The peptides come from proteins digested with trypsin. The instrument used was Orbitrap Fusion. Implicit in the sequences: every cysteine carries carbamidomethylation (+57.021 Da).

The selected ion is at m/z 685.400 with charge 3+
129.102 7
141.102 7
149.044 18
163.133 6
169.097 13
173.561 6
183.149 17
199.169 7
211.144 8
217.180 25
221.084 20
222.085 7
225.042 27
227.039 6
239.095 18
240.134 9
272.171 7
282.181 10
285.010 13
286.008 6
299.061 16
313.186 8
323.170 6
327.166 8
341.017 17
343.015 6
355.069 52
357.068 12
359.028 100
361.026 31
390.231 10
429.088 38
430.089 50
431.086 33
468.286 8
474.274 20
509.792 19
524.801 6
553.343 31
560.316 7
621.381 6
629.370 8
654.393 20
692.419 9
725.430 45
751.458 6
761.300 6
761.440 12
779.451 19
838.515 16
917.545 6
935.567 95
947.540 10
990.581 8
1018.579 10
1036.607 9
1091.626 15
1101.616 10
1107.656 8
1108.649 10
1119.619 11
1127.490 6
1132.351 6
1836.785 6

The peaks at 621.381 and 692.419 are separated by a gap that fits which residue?
Between the peaks lies a gap of 71.038, matching alanine (A), for which the residue mass is 71.037.

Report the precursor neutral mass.
First m/z − 1.00728, then × 3: 2053.178 Da.

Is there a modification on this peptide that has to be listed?
None.

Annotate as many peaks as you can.
272.171  y2 +PR
553.343  y5 +PLA
654.393  y6 +T
725.430  y7 +A
838.515  y8 +L
935.567  y9 +P
468.286  y9^2+
1036.607  y10 +T
1107.656  y11 +A
621.381  b6
692.419  b7 +A
779.451  b8 +S
390.231  b8^2+
947.540  b10 +PA
474.274  b10^2+
1018.579  b11 +A
509.792  b11^2+
1119.619  b12 +T
560.316  b12^2+
629.370  y13-H2O^2+
761.440  b8-H2O
1101.616  b12-H2O
751.458  a8
990.581  a11
1091.626  a12
240.134  int(APA)
282.181  int(PLA)
327.166  int(PAAS)
1108.649  y11 isotope

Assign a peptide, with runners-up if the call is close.
1. KRPAPAASPAATPLATPLAPR (confidence 99%)

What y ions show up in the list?
y2, y5, y6, y7, y8, y9, y10 and y11.

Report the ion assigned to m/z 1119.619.
m/z 1119.619 is identified as b12, representing the first 12 residues (KRPAPAASPAAT), charge 1+.

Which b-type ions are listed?
b6, b7, b8, b10, b11 and b12.

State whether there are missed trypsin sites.
1, namely after K1.